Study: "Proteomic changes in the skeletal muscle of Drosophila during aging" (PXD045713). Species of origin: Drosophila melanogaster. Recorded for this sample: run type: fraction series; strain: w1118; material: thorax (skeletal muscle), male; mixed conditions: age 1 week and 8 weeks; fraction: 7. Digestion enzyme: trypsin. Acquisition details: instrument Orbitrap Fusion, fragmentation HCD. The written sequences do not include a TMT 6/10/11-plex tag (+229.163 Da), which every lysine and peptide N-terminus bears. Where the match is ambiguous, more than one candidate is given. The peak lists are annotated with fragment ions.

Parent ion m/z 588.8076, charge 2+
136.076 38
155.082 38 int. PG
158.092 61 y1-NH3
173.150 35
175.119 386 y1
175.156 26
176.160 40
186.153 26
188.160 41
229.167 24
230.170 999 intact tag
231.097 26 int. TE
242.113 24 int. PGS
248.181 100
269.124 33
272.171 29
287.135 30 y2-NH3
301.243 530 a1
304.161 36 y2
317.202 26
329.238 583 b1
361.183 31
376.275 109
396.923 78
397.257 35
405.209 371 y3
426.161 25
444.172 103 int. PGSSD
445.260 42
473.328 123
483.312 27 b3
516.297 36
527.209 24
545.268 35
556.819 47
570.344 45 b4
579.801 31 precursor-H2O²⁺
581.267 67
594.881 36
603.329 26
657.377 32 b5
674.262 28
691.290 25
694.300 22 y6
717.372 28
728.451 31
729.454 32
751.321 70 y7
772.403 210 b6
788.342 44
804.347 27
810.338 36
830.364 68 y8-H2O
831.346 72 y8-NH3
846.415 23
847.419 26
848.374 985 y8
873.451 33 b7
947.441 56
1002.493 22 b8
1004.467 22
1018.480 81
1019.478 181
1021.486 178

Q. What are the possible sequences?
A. VPGSSDTER
Match confidence: near certain